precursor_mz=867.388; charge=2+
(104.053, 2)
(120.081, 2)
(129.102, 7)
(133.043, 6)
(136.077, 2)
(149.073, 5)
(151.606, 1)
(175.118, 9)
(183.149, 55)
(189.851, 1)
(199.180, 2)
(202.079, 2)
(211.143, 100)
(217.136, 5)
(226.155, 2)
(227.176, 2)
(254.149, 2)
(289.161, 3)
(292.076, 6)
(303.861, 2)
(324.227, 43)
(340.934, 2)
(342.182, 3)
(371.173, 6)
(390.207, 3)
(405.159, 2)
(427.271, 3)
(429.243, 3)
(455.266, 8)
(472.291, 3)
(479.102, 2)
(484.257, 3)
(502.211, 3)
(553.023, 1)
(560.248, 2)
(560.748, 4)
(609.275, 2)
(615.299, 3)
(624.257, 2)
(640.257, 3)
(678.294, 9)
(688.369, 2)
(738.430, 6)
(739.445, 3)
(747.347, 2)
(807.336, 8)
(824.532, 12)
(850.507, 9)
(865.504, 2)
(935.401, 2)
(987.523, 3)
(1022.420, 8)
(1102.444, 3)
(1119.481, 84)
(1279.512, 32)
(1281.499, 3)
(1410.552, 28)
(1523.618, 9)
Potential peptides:
* PLIMC[+57.0215]PSQEC[+57.0215]QTNR, probability 0.99
Modified residues: carbamidomethylation on C5 and carbamidomethylation on C10
Chemical formula: C69H116N22O24S3
Calculated mass: 1732.7695 Da
Protein's organism: Homo sapiens
Neutral mass: 1732.761 Da
Residues the ladder does not order: P1-L2, C10-Q11
What each peak is: 175.118 y1 | 289.161 y2 | 390.207 y3 | 678.294 y5 | 807.336 y6 | 935.401 y7 | 1022.420 y8 | 1119.481 y9 | 560.248 y9²⁺ | 1279.512 y10 | 640.257 y10²⁺ | 1410.552 y11 | 1523.618 y12 | 211.143 b2 | 324.227 b3 | 455.266 b4 | 615.299 b5 | 1102.444 y9-NH3 | 183.149 a2 | 427.271 a4 | 199.180 int. LI-CO | 227.176 int. LI | 292.076 int. MC[+57.0215] | 405.159 int. IMC[+57.0215] | 502.211 int. IMC[+57.0215]P | 104.053 M immonium | 133.043 C(cam) immonium

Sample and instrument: Organism: Homo sapiens. Recorded for this sample: run type: fraction series; strain: HCCLM3; material: cells; health: hepatocellular carcinoma; method: Q Exactive, data-dependent LC-MS/MS. For these spectra the fragmentation method was HCD.